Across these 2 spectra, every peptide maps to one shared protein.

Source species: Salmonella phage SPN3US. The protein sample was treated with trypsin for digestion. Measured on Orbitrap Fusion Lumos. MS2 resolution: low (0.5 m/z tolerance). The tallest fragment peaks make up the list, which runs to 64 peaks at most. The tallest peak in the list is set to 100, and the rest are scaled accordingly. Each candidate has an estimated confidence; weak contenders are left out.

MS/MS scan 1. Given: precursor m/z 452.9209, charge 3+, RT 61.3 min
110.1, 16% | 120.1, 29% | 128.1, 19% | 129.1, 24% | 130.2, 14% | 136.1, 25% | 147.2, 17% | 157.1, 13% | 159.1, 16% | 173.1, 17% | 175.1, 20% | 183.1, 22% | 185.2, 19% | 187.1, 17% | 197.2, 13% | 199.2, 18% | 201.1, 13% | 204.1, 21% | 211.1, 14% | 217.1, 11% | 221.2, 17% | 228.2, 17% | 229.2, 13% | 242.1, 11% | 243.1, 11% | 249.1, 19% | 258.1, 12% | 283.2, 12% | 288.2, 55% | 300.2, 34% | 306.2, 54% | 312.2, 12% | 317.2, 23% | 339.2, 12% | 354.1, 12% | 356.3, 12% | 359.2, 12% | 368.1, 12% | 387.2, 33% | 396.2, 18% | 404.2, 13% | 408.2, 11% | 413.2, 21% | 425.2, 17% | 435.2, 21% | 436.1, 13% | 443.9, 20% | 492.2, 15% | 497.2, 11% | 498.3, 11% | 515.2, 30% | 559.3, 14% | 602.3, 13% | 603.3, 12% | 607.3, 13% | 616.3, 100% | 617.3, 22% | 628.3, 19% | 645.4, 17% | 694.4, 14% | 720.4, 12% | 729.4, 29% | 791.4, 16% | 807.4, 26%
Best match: TGEVQLLGNQIGK
Confidence in the match: very high
Fragment ions: 129.1 = y1-H2O+, 147.2 = y1+, 159.1 = b2+, 187.1 = y2-NH3+, 204.1 = y2+, 288.2 = b3+, 300.2 = y3-NH3+ or y6-NH3++, 317.2 = y3+, 359.2 = a4+, 387.2 = b4+, 497.2 = b5-H2O+, 515.2 = b5+, 559.3 = y5+, 616.3 = y6+, 617.3 = y6+ M+1, 628.3 = b6+ or y12++, 729.4 = y7+

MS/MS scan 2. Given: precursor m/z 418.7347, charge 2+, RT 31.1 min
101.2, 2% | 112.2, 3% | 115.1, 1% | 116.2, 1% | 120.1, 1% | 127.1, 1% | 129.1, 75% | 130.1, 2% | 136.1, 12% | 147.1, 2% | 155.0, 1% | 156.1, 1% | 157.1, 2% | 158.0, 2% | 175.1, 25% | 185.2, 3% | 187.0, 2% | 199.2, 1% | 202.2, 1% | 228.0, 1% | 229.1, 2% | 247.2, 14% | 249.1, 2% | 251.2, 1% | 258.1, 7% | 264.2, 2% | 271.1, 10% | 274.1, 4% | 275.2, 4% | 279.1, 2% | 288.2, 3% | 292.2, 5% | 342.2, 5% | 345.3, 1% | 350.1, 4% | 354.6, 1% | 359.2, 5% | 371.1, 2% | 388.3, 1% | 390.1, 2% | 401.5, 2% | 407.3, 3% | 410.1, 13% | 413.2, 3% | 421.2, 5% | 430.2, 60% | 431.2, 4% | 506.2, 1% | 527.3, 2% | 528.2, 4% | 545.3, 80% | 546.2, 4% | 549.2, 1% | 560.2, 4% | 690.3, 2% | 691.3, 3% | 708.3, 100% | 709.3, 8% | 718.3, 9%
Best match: KYDAALR
Confidence in the match: very high
Fragment ions: 101.2 = a1+, 136.1 = Y immonium, 157.1 = y1-H2O+, 158.0 = y1-NH3+, 175.1 = y1+, 271.1 = y2-NH3+, 274.1 = b2-H2O+, 288.2 = y2+, 292.2 = b2+, 342.2 = y3-NH3+, 359.2 = y3+, 390.1 = b3-NH3+, 413.2 = y4-NH3+, 430.2 = y4+, 431.2 = y4+ M+1, 528.2 = y5-NH3+, 545.3 = y5+, 546.2 = y5+ M+1, 691.3 = y6-NH3+, 708.3 = y6+, 709.3 = y6+ M+1

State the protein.
Uncharacterized protein (SPN3US_0054, G5DEE7).

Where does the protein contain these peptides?
KYDAALR (181-187), TGEVQLLGNQIGK (268-280).

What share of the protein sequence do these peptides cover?
20 of 419 residues; coverage 5%.